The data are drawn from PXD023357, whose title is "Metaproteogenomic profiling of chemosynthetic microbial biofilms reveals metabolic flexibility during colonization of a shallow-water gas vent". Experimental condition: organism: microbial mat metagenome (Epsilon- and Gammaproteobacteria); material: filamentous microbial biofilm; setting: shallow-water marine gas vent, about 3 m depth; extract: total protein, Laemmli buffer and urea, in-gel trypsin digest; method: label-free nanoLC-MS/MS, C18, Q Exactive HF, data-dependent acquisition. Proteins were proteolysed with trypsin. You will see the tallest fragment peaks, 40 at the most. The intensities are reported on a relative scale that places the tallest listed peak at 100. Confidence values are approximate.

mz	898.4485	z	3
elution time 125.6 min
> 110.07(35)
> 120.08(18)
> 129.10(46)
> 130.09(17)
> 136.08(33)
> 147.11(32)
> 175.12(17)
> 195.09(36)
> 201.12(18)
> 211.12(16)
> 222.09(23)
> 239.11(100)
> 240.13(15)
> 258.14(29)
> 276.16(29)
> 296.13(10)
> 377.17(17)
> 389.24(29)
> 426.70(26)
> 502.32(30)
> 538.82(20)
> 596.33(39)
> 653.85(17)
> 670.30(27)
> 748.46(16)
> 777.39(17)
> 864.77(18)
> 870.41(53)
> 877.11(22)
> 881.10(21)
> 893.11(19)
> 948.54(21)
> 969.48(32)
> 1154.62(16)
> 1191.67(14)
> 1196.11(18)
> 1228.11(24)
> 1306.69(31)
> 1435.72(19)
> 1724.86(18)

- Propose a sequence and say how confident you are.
  THGM[+15.9949]NITVVTSTEN[+0.9840]DKEAFVLLEK (99%)

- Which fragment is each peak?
  - 110.07: imm. H
- 120.08: imm. F
- 129.10: y1-H2O
- 130.09: y1-NH3
- 147.11: y1
- 195.09: internal HG
- 201.12: internal TV
- 211.12: a2
- 222.09: b4^2+
- 239.11: b2
- 258.14: y2-H2O
- 276.16: y2
- 296.13: b3
- 377.17: b7-H2O^2+
- 389.24: y3
- 426.70: b8-H2O^2+
- 502.32: y4
- 538.82: y9^2+
- 596.33: y10^2+
- 653.85: y11^2+
- 670.30: b6
- 748.46: y6
- 864.77: y23^3+
- 870.41: b8
- 877.11: p-CH4SO^3+
- 948.54: y8
- 969.48: b9
- 1191.67: y10
- 1196.11: y22-CH4SO^2+
- 1228.11: y22^2+
- 1306.69: y11
- 1435.72: y12
- 1724.86: y15